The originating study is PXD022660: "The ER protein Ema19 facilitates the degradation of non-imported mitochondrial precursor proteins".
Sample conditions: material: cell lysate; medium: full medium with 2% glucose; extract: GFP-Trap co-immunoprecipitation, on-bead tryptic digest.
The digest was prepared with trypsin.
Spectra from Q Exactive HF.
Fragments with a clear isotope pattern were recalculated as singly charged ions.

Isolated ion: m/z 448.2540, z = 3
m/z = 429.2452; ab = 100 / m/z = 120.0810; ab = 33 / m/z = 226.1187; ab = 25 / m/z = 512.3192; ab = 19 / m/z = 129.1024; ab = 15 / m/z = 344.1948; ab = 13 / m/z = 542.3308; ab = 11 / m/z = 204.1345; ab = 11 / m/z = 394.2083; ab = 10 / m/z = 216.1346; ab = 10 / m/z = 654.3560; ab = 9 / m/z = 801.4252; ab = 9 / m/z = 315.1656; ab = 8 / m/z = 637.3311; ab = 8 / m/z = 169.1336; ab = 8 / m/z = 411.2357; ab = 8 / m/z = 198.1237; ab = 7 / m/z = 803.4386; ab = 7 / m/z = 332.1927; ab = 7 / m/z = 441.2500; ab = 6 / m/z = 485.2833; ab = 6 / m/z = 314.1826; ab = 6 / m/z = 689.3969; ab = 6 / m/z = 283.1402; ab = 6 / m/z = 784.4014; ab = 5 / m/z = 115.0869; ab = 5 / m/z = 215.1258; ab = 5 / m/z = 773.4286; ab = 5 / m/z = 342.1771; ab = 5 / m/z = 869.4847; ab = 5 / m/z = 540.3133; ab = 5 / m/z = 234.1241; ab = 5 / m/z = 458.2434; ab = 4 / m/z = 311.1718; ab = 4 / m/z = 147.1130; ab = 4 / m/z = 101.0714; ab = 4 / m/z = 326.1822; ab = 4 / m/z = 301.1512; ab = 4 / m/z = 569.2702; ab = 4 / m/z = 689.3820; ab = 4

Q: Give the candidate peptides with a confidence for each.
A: SKQPVNFLPQGK
Confidence: secure

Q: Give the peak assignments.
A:
y1+: 147.1130
y2+: 204.1345
y3+: 332.1927
y4+: 429.2452
y4++: 215.1258
y5+: 542.3308
y6+: 689.3969
y7+: 803.4386
b2+: 216.1346
b3+: 344.1948
b4+: 441.2500
b5+: 540.3133
b6+: 654.3560
b7+: 801.4252
y1-H2O+: 129.1024
y3-H2O+: 314.1826
y3-NH3+: 315.1656
y4-H2O+: 411.2357
b2-H2O+: 198.1237
b3-H2O+: 326.1822
b6-NH3+: 637.3311
b7-NH3+: 784.4014
a5+: 512.3192
a7+: 773.4286
int QP: 226.1187
int PQG: 283.1402
int PVN: 311.1718
int PVNF: 458.2434
immonium Q: 101.0714
immonium F: 120.0810

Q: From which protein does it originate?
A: Delta(24(24(1)))-sterol reductase ERG4 (ERG4, P25340, Saccharomyces cerevisiae), residues 18 to 29.

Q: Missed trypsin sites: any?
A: No cut occurred after K2, so the count is 1.

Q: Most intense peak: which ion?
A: That peak, m/z 429.2452, is y4+: the last 4 residues (PQGK), charge 1+.

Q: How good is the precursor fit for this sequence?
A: Theoretical m/z 448.2541; mass error -0.2 ppm.